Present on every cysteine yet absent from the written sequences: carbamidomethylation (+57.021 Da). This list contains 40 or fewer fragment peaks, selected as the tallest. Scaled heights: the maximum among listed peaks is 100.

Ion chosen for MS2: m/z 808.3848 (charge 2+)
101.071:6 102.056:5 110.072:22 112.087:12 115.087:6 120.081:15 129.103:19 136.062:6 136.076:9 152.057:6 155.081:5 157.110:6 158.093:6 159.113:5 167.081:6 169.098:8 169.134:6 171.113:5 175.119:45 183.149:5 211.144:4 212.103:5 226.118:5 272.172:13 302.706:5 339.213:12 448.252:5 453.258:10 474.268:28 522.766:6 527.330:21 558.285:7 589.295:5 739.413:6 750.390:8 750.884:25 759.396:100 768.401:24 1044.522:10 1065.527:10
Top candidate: RIS(ph)NPHLEDAVER
Confidence in the match: high, 99%
Modifications: phosphorylation on S3 | Chemical formula: C64H107N22O25P | Calculated mass: 1614.7515 Da | Bond coverage: 4 of 12 | Organism: Neurospora crassa | Precursor neutral mass: 1614.755 Da | Order taken from the database: R1-N4, P5-E8, A10-E12
Peak annotations:
| m/z | ion |
|---|---|
| 102.056 | imm E |
| 110.072 | imm H |
| 112.087 | imm R-NH3 |
| 157.110 | y_1-H2O |
| 158.093 | y_1-NH3 |
| 171.113 | internal AV |
| 175.119 | y_1 |
| 212.103 | internal NP |
| 339.213 | b_3-H3PO4 |
| 453.258 | b_4-H3PO4 |
| 474.268 | y_4 |
| 522.766 | b_9-H3PO4++ |
| 558.285 | b_10-H3PO4++ |
| 589.295 | y_5 |
| 759.396 | parent-H3PO4++ |
| 1044.522 | b_9-H3PO4 |
| 1065.527 | y_9 |

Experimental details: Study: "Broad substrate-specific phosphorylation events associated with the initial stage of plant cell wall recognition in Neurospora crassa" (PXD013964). The analysed material came from Neurospora crassa. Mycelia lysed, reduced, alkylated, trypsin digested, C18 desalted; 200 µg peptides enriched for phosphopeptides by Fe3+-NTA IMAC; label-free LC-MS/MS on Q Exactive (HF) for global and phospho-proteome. The sample: strain: FGSC 2489; genotype: wild type; medium: Vogel's salts, pre-grown on 2% sucrose; treatment: D-galacturonic acid + L-rhamnose; dose: 1 mM each; time: 2 minute; extract: IMAC phosphopeptide enrichment. The digest was prepared with trypsin.